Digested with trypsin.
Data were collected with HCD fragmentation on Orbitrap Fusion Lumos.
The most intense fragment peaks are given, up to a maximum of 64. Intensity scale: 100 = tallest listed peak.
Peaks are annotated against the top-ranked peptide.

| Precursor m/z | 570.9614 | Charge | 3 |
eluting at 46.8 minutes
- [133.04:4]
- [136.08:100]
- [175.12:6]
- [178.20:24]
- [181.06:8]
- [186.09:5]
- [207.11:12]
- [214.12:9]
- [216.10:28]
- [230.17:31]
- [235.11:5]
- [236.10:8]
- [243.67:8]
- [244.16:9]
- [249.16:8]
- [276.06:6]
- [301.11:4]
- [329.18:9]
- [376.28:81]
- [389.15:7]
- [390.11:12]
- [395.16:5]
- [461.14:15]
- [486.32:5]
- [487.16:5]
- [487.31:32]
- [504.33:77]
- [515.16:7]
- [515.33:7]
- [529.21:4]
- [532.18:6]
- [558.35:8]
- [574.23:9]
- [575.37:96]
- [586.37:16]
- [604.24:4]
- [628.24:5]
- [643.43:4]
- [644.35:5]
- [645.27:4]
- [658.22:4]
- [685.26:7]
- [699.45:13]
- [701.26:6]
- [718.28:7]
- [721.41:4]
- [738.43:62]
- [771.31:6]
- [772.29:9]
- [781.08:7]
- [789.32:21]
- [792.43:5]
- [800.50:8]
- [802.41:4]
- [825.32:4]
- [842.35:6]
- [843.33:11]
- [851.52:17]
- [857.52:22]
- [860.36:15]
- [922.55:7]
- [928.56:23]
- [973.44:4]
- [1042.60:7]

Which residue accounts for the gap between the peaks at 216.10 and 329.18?
The gap amounts to 113.08; the matching residue is leucine or isoleucine (L/I) at residue mass 113.08.

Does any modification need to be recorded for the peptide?
Yes. To be listed: carbamidomethylation on C4 and a TMT 6/10/11-plex tag on K13.

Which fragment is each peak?
mz,ion
376.28,y1
504.33,y2
575.37,y3
738.43,y4
851.52,y5
922.55,y6
216.10,b2
329.18,b3
604.24,b5
718.28,b6
789.32,b7
860.36,b8
973.44,b9
486.32,y2-H2O
487.31,y2-NH3
244.16,y2-NH3²⁺
558.35,y3-NH3
721.41,y4-NH3
701.26,b6-NH3
771.31,b7-H2O
772.29,b7-NH3
842.35,b8-H2O
843.33,b8-NH3
186.09,internal-NA
207.11,internal-YA-CO
235.11,internal-YA
276.06,internal-C[Carbamidomethyl]D
301.11,internal-DNA
389.15,internal-IC[Carbamidomethyl]D
390.11,internal-C[Carbamidomethyl]DN
461.14,internal-C[Carbamidomethyl]DNA
133.04,imm. C(cam)
136.08,imm. Y
230.17,tag ion

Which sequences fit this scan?
SQIC[Carbamidomethyl]DNAALYAQK[TMT6plex] 0.99

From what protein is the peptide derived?
Exportin-2 (Cse1l, Q9ERK4), residues 269 to 281.

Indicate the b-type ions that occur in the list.
b2, b3, b5, b6, b7, b8 and b9.